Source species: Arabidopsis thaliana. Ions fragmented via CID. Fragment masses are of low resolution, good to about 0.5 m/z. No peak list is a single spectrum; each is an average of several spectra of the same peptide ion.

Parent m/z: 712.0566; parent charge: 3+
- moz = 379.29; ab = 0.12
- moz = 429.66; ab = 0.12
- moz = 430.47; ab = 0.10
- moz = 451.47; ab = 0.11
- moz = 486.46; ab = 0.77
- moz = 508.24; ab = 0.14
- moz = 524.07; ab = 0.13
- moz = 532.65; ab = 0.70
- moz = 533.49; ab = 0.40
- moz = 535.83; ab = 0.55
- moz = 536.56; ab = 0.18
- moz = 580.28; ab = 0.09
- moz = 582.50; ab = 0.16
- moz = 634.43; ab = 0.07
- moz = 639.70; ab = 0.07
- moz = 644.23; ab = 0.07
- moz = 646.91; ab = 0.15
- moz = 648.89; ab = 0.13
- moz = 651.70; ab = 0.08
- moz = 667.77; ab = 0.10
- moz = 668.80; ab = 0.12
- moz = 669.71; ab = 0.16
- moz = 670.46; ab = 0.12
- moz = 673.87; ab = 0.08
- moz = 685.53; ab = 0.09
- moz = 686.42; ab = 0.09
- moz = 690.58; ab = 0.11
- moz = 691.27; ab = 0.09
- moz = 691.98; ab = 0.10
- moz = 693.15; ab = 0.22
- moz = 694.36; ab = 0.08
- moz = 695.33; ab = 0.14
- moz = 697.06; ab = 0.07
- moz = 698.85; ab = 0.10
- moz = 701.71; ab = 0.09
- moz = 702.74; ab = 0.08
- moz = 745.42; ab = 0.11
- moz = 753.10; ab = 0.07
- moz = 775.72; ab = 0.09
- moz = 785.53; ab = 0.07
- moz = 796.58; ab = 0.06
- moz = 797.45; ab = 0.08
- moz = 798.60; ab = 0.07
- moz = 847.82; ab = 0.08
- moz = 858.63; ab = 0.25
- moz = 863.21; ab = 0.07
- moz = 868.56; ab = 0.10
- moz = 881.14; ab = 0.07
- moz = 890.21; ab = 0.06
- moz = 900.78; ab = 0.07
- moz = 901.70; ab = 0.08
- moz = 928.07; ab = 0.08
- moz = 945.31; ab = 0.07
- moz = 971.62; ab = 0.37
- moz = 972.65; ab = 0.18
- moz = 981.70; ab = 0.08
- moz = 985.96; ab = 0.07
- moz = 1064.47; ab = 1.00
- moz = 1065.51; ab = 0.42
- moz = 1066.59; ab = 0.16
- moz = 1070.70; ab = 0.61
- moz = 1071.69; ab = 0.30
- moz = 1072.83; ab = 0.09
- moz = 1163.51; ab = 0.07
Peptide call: [iTRAQ8plex]-IVVELIVPVAC[Carbamidomethyl]EQ[Deamidated]GM[Oxidation]R (confidence 0.99)
Mods: an iTRAQ 8-plex tag on the N-terminus, carbamidomethylation on C11, deamidation on Q13 and oxidation on M15 | Elemental formula: C86[13C]7H160N23[15N]O28S2 | Calculated monoisotopic mass: 2133.1481 Da | Matched intensity: 57% | Bonds covered: 7 of 15 | Protein's organism: Arabidopsis thaliana | Order not shown by the fragments: I1-E4, P8-A10, C11-E12, G14-R16
Ion assignments: 379.29 -> y3, 508.24 -> y4, 797.45 -> y6, 1064.47 -> y9, 532.65 -> y9++, 1163.51 -> y10, 582.50 -> y10++, 695.33 -> y12++, 745.42 -> b4, 858.63 -> b5, 971.62 -> b6, 486.46 -> b6++, 1070.70 -> b7, 535.83 -> b7++, 669.71 -> b10++, 972.65 -> b6 isotope, 1065.51 -> y9 isotope, 1071.69 -> b7 isotope